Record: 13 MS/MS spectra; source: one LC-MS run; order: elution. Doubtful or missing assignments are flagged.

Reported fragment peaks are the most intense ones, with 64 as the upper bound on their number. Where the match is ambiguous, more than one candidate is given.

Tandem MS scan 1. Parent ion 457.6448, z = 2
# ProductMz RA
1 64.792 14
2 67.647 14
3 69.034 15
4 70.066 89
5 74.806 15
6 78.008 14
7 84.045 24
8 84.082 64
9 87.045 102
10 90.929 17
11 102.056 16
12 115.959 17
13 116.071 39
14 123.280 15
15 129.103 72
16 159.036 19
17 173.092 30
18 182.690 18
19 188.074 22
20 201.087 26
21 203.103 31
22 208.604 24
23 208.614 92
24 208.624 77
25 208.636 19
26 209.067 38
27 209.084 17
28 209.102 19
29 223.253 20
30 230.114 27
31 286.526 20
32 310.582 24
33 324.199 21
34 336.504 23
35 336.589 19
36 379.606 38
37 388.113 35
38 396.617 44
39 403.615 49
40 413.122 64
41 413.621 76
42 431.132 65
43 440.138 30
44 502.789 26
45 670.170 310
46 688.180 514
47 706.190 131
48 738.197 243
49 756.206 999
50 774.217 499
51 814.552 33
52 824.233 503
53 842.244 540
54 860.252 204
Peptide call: none found

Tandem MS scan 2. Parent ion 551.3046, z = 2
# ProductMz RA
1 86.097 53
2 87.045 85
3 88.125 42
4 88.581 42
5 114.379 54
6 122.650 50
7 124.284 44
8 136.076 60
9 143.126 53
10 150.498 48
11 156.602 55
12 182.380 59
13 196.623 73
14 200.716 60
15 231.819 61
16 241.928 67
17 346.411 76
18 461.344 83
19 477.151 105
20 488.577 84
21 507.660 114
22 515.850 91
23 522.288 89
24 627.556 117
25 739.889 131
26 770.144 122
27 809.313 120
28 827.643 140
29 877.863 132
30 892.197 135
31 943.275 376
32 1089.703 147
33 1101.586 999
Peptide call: no peptide assigned

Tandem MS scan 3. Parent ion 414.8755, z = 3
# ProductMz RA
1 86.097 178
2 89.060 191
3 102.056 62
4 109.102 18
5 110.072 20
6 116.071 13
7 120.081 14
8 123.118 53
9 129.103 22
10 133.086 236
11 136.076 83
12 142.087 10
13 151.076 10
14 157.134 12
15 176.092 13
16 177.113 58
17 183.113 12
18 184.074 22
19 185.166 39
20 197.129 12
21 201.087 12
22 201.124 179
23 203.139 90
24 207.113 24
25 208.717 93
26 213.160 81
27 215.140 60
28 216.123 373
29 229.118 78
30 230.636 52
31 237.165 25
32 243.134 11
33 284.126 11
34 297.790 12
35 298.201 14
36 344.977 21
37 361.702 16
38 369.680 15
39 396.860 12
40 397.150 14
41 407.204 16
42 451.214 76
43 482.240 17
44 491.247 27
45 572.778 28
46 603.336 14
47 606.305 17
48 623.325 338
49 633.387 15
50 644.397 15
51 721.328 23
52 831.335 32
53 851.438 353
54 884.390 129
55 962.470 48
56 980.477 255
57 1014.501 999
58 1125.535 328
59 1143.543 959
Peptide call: VEIYDRREY
Probability correct: 95%
Competing matches: none
Assignments: 86.097: imm(L/I), 102.056: imm(E), 136.076: imm(Y), 201.124: a2, 215.140: internal EI-CO, 229.118: b2, 243.134: internal EI, 369.680: y5(2+), 451.214: y6(2+), 606.305: y4-NH3, 623.325: y4, 721.328: y5-NH3, 884.390: y6-NH3, 1014.501: y7, 1125.535: y8-H2O, 1143.543: y8

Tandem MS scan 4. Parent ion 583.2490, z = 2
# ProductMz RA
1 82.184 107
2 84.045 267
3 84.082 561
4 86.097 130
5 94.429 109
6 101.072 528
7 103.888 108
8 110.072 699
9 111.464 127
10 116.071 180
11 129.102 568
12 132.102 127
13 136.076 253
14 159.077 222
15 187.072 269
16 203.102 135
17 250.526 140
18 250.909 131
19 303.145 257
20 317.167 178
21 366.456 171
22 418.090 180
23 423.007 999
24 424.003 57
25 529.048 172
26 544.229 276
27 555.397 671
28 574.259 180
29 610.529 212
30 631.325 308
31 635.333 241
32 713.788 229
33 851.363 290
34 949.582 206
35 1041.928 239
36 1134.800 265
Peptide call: unassigned

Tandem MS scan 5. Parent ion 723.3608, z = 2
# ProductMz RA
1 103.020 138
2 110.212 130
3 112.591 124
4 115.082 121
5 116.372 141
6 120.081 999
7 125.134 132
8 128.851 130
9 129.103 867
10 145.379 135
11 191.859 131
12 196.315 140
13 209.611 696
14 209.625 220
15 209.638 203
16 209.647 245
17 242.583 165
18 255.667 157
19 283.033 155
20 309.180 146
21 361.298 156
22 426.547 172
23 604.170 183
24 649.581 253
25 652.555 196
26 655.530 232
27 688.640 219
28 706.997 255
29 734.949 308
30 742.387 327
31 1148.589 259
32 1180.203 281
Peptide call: unassigned

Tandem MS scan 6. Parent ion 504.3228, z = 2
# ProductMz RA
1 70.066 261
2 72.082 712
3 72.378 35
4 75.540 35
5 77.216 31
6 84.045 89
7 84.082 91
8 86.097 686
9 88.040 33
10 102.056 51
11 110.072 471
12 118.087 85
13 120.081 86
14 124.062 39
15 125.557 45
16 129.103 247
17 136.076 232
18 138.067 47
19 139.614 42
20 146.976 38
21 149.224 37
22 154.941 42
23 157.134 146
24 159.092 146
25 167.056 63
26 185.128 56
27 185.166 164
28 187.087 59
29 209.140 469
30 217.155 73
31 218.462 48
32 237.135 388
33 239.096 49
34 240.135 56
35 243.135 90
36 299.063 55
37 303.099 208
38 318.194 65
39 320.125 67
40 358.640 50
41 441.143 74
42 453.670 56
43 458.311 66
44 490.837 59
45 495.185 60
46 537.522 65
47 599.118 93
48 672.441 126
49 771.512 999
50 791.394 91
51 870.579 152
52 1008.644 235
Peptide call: HVVTLLVRA
Probability correct: 90%
Competing matches: none
Assignments: 72.082: imm(V), 86.097: imm(L/I), 110.072: imm(H), 209.140: a2, 237.135: b2, 318.194: b3-H2O, 458.311: y4, 672.441: y6, 771.512: y7, 870.579: y8

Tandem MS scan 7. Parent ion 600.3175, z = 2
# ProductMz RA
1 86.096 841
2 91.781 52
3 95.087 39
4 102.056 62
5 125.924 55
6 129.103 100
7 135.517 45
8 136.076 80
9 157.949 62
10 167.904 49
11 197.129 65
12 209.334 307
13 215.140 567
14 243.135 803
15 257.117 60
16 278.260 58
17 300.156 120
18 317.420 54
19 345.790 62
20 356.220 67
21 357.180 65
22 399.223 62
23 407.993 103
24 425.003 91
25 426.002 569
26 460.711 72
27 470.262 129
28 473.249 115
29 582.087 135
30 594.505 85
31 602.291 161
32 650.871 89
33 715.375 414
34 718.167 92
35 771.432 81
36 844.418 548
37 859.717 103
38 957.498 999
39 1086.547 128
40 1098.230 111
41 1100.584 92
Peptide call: IEIELENSRP
Probability correct: 99%
Competing matches: none
Assignments: 86.096: imm(L/I), 102.056: imm(E), 215.140: a2, 243.135: b2, 356.220: b3, 357.180: internal LEN, 473.249: y4, 602.291: y5, 715.375: y6, 844.418: y7, 957.498: y8, 1086.547: y9

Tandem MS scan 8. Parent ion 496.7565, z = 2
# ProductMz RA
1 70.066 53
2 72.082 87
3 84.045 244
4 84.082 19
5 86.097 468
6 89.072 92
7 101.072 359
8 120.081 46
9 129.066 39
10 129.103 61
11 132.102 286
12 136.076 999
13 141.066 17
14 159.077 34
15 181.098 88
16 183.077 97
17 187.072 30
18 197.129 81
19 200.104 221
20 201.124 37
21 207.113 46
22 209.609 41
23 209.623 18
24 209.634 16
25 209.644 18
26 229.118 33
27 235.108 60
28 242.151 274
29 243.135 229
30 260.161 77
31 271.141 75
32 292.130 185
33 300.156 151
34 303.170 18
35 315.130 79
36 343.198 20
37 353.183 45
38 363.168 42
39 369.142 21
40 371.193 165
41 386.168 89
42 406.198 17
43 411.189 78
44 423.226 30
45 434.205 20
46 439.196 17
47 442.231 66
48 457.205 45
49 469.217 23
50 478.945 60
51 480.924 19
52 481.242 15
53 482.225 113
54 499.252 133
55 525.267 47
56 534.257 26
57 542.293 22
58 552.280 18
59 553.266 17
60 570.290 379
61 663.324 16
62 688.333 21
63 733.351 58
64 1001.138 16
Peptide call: AQADLAYQL
Probability correct: 80%
Competing matches: QAADLAYQL (prob. 10%)
The evidence is split between these peptides.
Assignments, taking the likeliest candidate: 84.045: imm(Q-NH3), 86.097: imm(L/I), 101.072: imm(Q), 132.102: y1, 136.076: imm(Y), 159.077: internal AD-CO, 183.077: b2-NH3, 187.072: internal AD, 200.104: b2, 201.124: internal DL-CO, 207.113: internal AY-CO, 229.118: internal DL, 235.108: internal AY, 242.151: y2-H2O, 243.135: y2-NH3, 260.161: y2, 271.141: b3, 292.130: internal YQ, 300.156: internal ADL, 315.130: internal QAD, 363.168: internal AYQ, 369.142: b4-NH3, 371.193: internal ADLA, 386.168: b4, 406.198: y3-NH3, 423.226: y3, 481.242: b5-H2O, 482.225: b5-NH3, 499.252: b5, 542.293: a6, 552.280: b6-H2O, 553.266: b6-NH3, 570.290: b6, 733.351: b7

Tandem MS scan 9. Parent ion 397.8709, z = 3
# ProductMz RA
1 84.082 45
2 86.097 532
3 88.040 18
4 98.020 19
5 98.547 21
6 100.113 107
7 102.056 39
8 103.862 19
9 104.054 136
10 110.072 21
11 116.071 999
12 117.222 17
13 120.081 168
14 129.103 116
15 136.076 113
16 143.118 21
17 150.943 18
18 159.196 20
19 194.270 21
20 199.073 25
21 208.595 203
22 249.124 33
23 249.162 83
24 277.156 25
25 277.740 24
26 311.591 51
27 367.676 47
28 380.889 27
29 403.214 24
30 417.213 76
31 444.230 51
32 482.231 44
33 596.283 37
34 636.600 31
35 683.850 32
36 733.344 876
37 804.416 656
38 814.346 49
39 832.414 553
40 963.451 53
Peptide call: FEYRHVMLP
Probability correct: 85%
Competing matches: none
Assignments: 86.097: imm(L/I), 102.056: imm(E), 104.054: imm(M), 110.072: imm(H), 116.071: y1, 120.081: imm(F), 136.076: imm(Y), 249.124: a2, 482.231: b7(2+), 596.283: b4, 733.344: b5, 804.416: a6, 832.414: b6, 963.451: b7

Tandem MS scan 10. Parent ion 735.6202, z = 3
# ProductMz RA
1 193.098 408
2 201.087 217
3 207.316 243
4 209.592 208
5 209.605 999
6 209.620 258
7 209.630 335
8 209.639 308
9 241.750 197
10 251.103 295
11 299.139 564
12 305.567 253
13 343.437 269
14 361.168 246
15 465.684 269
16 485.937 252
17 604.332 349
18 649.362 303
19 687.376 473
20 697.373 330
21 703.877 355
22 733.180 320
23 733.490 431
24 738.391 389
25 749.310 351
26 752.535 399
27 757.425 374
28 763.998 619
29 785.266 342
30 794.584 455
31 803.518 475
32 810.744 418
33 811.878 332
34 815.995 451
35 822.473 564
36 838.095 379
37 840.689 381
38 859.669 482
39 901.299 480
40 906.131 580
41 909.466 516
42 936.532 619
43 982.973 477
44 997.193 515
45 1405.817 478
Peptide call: not identified

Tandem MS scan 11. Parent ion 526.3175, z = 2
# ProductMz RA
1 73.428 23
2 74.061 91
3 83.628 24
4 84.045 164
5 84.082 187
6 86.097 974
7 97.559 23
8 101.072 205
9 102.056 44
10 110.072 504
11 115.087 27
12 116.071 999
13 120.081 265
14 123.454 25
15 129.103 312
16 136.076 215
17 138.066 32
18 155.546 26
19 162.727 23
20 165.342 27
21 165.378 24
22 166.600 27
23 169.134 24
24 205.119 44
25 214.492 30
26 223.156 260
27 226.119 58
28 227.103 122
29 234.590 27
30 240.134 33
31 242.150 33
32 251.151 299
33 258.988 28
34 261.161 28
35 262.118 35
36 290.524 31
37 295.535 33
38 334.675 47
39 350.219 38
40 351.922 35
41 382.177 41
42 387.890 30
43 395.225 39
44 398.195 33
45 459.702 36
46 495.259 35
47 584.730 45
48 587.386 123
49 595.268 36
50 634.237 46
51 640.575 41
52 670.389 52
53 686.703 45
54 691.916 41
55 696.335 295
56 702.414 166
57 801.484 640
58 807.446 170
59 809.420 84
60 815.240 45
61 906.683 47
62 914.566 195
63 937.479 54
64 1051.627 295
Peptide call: HLVDIVRSL
Probability correct: 80%
Competing matches: none
Assignments: 86.097: imm(L/I), 110.072: imm(H), 223.156: a2, 251.151: b2, 350.219: b3, 587.386: y5, 702.414: y6, 801.484: y7, 914.566: y8, 1051.627: parent

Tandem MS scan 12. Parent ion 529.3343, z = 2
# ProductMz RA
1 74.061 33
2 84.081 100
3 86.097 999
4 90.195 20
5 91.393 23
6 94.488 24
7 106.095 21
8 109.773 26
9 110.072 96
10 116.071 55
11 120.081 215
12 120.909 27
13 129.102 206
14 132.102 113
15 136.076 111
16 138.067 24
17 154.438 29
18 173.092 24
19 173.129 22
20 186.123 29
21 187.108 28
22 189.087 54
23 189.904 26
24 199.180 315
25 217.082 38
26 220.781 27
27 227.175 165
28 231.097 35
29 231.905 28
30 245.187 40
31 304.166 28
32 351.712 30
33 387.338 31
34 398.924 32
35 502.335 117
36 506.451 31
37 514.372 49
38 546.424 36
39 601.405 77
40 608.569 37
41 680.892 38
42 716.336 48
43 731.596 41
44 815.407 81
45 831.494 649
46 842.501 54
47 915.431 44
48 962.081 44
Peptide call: IITEVITRL
Probability correct: 60%
Competing matches: LLETSRLLL (prob. 10%)
The evidence is split between these peptides.
Assignments, taking the likeliest candidate: 74.061: imm(T), 86.097: imm(L/I), 132.102: y1, 199.180: a2, 227.175: b2, 231.097: internal TE, 502.335: y4, 601.405: y5, 831.494: y7

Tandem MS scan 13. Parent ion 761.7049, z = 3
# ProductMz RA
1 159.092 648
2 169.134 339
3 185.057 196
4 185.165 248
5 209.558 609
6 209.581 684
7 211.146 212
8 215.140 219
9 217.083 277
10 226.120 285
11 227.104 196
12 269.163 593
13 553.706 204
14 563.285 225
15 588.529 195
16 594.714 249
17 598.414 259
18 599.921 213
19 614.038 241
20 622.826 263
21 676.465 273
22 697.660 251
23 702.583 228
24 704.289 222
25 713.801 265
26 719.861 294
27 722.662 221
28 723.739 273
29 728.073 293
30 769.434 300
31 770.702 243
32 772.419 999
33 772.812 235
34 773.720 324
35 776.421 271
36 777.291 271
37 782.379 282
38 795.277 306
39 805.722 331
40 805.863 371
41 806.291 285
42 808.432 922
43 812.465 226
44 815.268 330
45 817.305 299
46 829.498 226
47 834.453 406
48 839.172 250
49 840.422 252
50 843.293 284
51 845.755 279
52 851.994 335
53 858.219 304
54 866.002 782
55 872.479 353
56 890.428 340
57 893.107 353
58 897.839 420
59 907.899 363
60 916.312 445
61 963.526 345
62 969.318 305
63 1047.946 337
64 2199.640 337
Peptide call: no reliable match

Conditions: Source organism: Homo sapiens. Recorded for this sample: material: ovarian tumor tissue; clinical group: high-grade serous ovarian carcinoma; extract: MHC class I immunoprecipitated peptides (W6/32). Digestion protocol: none (no protease). Recorded on Q Exactive HF.